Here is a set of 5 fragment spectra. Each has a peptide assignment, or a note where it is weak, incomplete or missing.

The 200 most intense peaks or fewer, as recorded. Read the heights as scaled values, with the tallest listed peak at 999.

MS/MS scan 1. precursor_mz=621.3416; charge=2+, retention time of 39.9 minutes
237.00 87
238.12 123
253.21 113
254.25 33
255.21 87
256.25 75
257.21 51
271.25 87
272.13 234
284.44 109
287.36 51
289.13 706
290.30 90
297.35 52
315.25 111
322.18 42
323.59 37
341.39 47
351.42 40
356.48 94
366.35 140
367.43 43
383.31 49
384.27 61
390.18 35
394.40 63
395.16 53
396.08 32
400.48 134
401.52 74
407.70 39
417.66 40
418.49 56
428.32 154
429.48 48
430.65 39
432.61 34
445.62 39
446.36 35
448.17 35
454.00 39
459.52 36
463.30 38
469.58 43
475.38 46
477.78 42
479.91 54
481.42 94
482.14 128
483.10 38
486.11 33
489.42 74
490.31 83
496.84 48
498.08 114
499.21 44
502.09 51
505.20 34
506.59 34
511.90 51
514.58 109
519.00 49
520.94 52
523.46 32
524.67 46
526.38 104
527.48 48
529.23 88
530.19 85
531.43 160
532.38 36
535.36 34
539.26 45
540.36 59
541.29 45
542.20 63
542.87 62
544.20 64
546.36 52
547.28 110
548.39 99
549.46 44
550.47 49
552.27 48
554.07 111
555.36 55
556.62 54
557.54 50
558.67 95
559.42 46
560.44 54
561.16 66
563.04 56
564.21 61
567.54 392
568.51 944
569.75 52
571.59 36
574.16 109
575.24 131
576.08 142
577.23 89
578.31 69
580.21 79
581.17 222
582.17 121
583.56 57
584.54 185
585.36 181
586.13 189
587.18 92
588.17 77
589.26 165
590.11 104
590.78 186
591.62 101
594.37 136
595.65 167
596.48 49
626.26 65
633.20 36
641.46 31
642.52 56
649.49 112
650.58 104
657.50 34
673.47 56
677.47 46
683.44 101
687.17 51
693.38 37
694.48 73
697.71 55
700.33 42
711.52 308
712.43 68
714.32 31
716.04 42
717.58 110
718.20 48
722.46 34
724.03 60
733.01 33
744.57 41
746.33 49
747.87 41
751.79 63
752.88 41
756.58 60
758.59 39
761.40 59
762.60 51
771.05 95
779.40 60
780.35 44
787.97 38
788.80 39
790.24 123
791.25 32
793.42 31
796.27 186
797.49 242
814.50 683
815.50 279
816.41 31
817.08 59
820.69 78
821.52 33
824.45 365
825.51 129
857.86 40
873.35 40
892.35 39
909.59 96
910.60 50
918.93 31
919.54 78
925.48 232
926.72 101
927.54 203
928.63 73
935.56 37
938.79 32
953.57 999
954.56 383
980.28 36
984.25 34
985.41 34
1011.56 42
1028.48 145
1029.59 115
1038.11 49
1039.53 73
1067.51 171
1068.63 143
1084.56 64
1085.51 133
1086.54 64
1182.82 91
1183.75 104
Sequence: [Carbamidomethyl]-RTIPWLENR (60%)
Precursor neutral mass: 1240.669 Da
Ions assigned: {"271.25": "y2-H2O", "272.13": "y2-NH3", "289.13": "y2", "315.25": "b2", "428.32": "b3", "429.48": "b3 M+1", "531.43": "y4", "532.38": "y4 M+1", "711.52": "b5", "712.43": "b5 M+1", "717.58": "y5", "814.50": "y6", "815.50": "y6 M+1", "824.45": "b6", "825.51": "b6 M+1", "927.54": "y7", "928.63": "y7 M+1", "935.56": "b7-H2O", "953.57": "b7", "954.56": "b7 M+1", "1028.48": "y8", "1029.59": "y8 M+1", "1067.51": "b8", "1068.63": "b8 M+1"}

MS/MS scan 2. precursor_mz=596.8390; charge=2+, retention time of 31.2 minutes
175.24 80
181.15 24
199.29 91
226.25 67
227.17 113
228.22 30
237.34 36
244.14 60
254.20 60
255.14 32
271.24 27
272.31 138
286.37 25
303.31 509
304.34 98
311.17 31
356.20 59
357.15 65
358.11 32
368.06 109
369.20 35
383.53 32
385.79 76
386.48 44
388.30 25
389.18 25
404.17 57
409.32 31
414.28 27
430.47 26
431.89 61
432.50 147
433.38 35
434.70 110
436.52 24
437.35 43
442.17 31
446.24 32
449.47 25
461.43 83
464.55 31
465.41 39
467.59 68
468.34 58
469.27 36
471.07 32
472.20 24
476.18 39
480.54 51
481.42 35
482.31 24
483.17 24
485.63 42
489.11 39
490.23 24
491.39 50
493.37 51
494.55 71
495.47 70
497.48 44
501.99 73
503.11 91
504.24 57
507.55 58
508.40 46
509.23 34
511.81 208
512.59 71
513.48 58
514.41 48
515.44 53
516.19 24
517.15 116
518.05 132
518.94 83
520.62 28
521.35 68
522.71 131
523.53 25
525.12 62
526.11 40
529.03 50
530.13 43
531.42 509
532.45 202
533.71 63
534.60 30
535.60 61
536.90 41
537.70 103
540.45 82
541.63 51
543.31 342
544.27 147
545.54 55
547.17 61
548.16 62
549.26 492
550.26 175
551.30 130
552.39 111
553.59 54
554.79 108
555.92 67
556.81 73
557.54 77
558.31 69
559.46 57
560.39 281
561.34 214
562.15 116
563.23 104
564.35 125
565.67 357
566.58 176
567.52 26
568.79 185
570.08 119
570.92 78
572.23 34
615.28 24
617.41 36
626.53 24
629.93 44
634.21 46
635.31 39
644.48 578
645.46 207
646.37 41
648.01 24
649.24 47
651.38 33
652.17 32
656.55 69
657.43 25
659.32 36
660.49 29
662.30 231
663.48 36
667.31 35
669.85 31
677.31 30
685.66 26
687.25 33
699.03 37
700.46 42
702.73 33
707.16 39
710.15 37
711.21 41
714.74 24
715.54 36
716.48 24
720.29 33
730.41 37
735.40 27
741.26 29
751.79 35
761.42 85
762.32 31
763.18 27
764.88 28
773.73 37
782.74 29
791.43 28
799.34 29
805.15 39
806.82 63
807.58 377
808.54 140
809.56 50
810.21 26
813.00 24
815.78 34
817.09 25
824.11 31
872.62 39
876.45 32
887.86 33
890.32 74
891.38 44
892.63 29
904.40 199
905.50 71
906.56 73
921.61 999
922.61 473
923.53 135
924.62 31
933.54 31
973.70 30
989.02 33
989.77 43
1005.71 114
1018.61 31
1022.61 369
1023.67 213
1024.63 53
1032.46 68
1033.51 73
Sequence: [Carbamidomethyl]-ITNYIVEKR (85%)
Modified residues: carbamidomethylation on the N-terminus
Cleavages seen: 8 of 8
Organism: Mus musculus
Precursor neutral mass: 1191.663 Da
Stretches of unproven order: none
Ions assigned: {"175.24": "y1", "254.20": "b2-H2O", "272.31": "b2", "303.31": "y2", "461.43": "y7++", "511.81": "y8++", "531.42": "y4", "532.45": "y4 M+1", "549.26": "b4", "550.26": "b4 M+1", "644.48": "y5", "645.46": "y5 M+1", "662.30": "b5", "663.48": "b5 M+1", "761.42": "b6", "762.32": "b6 M+1", "807.58": "y6", "808.54": "y6 M+1", "921.61": "y7", "922.61": "y7 M+1", "1018.61": "b8", "1022.61": "y8", "1023.67": "y8 M+1"}

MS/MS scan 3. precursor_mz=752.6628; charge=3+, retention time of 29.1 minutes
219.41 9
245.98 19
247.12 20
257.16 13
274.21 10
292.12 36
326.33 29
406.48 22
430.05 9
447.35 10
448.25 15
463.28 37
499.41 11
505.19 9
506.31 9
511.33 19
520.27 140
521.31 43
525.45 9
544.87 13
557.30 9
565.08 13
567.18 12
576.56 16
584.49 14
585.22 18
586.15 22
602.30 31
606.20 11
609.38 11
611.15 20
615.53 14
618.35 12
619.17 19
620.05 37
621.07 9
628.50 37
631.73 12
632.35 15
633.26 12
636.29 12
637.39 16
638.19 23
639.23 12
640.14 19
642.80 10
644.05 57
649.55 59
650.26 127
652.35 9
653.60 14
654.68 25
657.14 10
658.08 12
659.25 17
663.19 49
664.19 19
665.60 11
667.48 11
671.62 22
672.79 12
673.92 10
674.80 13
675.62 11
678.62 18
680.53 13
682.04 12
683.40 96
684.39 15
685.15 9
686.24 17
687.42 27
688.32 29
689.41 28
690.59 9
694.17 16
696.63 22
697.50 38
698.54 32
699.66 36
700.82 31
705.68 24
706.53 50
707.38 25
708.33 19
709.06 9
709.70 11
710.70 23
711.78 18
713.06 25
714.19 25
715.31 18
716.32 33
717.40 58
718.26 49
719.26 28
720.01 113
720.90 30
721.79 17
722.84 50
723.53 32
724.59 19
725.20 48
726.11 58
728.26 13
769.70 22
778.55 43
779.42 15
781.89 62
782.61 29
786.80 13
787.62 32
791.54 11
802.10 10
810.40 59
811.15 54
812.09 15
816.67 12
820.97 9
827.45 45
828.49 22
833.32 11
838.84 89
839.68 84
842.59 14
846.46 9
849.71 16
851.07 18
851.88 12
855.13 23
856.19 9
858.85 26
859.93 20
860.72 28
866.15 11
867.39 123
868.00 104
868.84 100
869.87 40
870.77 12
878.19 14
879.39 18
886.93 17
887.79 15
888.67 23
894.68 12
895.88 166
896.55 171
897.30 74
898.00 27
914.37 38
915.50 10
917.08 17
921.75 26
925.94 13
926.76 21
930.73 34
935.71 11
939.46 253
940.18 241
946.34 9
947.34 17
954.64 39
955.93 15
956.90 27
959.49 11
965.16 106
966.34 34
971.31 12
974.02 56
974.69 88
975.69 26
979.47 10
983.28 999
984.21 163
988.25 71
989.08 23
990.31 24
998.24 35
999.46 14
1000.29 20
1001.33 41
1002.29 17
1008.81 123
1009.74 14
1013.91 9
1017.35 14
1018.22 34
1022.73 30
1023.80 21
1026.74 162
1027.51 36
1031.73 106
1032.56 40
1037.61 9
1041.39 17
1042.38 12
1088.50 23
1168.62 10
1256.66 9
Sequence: [Carbamidomethyl]-FSSSGGGGGGGRFSSSSGYGGGSSR (75%)
Precursor neutral mass: 2254.967 Da
Ions assigned: {"292.12": "b2", "463.28": "y5", "520.27": "y6", "521.31": "y6 M+1", "683.40": "y7", "684.39": "y7 M+1", "781.89": "y17++", "827.45": "y9", "828.49": "y9 M+1", "838.84": "y19++", "867.39": "y20++", "895.88": "y21++", "914.37": "y10", "915.50": "y10 M+1", "939.46": "y22++", "983.28": "y23++", "1001.33": "y11", "1002.29": "y11 M+1", "1026.74": "y24++", "1088.50": "y12"}

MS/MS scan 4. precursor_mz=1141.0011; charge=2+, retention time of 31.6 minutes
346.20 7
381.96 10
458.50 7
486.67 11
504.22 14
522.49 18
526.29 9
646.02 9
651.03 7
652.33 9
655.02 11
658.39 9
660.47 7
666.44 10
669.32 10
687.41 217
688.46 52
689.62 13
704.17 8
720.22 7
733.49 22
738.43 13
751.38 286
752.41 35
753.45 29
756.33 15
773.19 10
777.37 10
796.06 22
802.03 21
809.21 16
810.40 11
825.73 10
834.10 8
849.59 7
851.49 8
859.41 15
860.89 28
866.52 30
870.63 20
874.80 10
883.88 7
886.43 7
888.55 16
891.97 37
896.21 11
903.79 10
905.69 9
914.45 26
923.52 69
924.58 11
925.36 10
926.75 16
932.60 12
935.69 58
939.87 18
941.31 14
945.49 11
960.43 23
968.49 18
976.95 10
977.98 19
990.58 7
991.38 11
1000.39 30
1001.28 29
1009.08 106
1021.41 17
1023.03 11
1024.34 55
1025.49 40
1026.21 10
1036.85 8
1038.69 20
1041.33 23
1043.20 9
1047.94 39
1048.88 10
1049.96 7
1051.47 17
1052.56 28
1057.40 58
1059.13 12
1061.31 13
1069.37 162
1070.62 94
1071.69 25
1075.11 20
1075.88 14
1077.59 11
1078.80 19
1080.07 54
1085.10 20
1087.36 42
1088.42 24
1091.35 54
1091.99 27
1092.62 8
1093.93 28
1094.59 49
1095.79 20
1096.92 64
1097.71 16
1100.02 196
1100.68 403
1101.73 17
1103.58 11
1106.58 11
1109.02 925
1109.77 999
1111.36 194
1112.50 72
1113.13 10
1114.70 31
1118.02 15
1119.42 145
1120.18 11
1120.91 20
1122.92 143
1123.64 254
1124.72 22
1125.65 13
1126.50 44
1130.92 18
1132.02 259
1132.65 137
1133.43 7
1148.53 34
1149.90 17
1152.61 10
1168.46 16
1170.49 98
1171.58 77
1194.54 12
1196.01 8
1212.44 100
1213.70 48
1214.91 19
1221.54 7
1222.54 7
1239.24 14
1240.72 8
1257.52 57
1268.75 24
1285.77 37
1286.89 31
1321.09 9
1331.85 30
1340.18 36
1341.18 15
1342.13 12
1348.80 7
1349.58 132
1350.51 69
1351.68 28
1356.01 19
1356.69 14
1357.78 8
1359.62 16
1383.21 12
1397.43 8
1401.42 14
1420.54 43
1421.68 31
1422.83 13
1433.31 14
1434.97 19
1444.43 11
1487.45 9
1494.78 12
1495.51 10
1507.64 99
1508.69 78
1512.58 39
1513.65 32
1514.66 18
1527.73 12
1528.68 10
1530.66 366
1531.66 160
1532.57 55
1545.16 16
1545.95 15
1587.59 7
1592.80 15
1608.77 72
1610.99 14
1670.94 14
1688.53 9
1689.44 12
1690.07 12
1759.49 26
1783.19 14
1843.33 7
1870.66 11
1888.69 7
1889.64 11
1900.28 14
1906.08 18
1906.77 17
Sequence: TYFSC[Propionamide]TSAHTSTGDGTAM[Oxidation]VTR (90%)
Modified residues: propionamide on C5 and oxidation on M18
Cleavages seen: 12 of 20
Organism: Mus musculus
Precursor neutral mass: 2279.988 Da
Stretches of unproven order: T1-Y2, F3-S4, G15-R21
Ions assigned: {"751.38": "y7", "752.41": "y7 M+1", "866.52": "y8", "891.97": "y17++", "914.45": "b8-H2O", "923.52": "y9", "924.58": "y9 M+1", "1009.08": "y19++", "1041.33": "a9", "1069.37": "b9", "1111.36": "y11", "1112.50": "y11 M+1", "1132.02": "prec-H2O++", "1170.49": "b10", "1171.58": "b10 M+1", "1212.44": "y12", "1257.52": "b11", "1349.58": "y13", "1350.51": "y13 M+1", "1420.54": "y14", "1421.68": "y14 M+1", "1507.64": "y15", "1508.69": "y15 M+1", "1512.58": "b14-H2O", "1513.65": "b14-H2O M+1", "1530.66": "b14", "1531.66": "b14 M+1", "1608.77": "y16"}

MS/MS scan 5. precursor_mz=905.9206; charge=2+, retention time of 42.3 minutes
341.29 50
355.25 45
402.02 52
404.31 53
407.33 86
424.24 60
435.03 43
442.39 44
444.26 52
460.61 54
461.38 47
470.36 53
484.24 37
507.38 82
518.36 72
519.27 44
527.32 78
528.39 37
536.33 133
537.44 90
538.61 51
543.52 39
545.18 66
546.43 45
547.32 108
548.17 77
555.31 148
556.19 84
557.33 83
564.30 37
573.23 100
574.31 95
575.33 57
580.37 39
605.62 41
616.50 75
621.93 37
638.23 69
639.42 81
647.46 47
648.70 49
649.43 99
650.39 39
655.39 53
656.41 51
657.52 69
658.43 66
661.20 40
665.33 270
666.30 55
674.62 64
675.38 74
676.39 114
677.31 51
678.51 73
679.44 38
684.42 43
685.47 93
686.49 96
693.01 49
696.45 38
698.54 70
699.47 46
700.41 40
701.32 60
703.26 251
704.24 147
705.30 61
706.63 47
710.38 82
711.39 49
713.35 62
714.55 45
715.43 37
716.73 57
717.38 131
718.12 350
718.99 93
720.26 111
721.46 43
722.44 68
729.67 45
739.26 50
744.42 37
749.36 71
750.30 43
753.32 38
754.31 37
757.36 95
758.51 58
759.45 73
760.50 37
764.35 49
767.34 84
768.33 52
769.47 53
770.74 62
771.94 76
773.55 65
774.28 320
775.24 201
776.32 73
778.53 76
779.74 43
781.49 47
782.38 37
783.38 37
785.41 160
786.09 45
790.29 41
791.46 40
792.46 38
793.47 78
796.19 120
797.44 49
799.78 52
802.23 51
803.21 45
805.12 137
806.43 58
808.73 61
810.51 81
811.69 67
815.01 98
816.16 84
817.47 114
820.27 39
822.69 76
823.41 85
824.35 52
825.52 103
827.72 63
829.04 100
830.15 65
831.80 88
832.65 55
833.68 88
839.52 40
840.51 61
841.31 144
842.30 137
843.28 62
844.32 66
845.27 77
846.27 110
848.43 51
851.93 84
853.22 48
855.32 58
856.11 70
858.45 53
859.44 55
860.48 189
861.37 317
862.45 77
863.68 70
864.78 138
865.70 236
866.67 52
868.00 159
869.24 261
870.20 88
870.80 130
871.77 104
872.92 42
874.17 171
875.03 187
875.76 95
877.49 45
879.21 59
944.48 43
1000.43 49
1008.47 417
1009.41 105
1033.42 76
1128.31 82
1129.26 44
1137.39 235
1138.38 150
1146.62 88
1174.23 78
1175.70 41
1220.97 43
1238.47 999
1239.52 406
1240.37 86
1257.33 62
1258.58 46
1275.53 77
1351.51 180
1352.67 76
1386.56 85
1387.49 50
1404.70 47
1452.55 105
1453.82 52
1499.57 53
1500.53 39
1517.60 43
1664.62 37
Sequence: ATGETITEDDIEELM[Oxidation]K (99%)
Modified residues: oxidation on M15
Cleavages seen: 11 of 15
Organism: Mus musculus
Precursor neutral mass: 1809.827 Da
Stretches of unproven order: A1-E4
Ions assigned: {"407.33": "y3", "536.33": "y4", "555.31": "b6-H2O", "573.23": "b6", "665.33": "y5", "666.30": "y5 M+1", "676.39": "y11++", "718.12": "y12-H2O++", "785.41": "b8-H2O", "861.37": "y15-H2O++", "1008.47": "y8", "1009.41": "y8 M+1", "1033.42": "b10", "1128.31": "b11-H2O", "1129.26": "b11-H2O M+1", "1137.39": "y9", "1138.38": "y9 M+1", "1146.62": "b11", "1238.47": "y10", "1239.52": "y10 M+1", "1275.53": "b12", "1351.51": "y11", "1352.67": "y11 M+1", "1386.56": "b13-H2O", "1387.49": "b13-H2O M+1", "1452.55": "y12", "1517.60": "b14", "1664.62": "b15"}

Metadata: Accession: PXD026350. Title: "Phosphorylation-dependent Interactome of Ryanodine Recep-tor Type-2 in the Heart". Source organism: Mus musculus. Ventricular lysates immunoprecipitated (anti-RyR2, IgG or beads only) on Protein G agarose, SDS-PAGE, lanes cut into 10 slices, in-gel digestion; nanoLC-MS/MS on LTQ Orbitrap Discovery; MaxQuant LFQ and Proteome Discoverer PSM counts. The sample: material: heart ventricle lysate; treatment: anti-RyR2 antibody. The protease used was trypsin. For these measurements the instrument was LTQ Orbitrap Discovery and fragmentation was done by CID. Fragments were measured at unit resolution, so match them within 0.5 m/z.